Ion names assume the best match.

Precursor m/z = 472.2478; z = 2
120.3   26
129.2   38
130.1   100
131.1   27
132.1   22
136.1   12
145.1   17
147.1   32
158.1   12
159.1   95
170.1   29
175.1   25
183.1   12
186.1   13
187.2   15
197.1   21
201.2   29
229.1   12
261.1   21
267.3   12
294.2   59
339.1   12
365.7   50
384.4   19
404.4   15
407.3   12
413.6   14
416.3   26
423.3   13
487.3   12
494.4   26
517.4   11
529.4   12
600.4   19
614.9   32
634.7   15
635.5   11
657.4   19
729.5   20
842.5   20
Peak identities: 147.1 [y1]; 294.2 [y2]; 407.3 [y3]; 494.4 [y4]; 657.4 [y5]; 842.5 [y7]; 159.1 [b2]; 129.2 [y1-18]; 130.1 [y1-17]; 120.3 [immonium F]; 136.1 [immonium Y]
Leading candidate: TGQYSIFK
Est. probability: 0.99
Could also be: n/a
Modifications: none | Elemental formula: C44H66N10O13 | Calculated monoisotopic mass: 942.4811 Da | Precursor mass error: -0.0 ppm | Explained intensity: 44%

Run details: The sample under study is from Mycolicibacterium smegmatis. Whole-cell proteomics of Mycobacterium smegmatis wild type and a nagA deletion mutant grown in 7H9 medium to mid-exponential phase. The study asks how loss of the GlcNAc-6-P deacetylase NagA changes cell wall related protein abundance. Recorded for this sample: material: whole cells; medium: Middlebrook 7H9; time: mid-exponential phase (OD600 0.8); genotype: nagA deletion mutant. Digested with trypsin. Acquisition was done on Orbitrap Fusion. Expect fragment mass errors of up to 0.5 m/z.